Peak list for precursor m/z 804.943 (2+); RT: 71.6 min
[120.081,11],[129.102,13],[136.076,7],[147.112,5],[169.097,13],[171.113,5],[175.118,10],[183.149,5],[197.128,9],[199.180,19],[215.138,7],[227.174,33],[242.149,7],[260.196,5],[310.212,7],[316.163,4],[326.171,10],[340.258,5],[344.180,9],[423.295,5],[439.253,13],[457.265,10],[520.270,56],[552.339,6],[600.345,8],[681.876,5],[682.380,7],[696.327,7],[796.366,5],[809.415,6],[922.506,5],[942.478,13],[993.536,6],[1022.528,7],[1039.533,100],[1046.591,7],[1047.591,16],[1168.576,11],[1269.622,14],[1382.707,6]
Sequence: ILLTEPPMNPITNR
Certainty: secure
Elemental formula: C71H121N19O21S; Intensity explained: 67%; Backbone bonds with an ion: 7 of 13; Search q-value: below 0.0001; Species: Nasonia vitripennis; Observed mass: 1607.871 Da
Ion assignments: 175.118 = y1; 197.128 = internal-LT-H2O; 199.180 = a2; 215.138 = internal-LT; 227.174 = b2; 326.171 = internal-LTE-H2O; 340.258 = b3; 344.180 = internal-LTE; 423.295 = b4-H2O; 457.265 = internal-LLTE; 520.270 = y9++; 552.339 = b5-H2O; 600.345 = y5; 942.478 = y8; 1039.533 = y9; 1168.576 = y10; 1269.622 = y11; 1382.707 = y12

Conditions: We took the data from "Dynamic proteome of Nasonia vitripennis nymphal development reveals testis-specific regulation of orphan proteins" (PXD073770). Species: Nasonia vitripennis. enzyme=trypsin. The mass spectrometer was Q Exactive HF.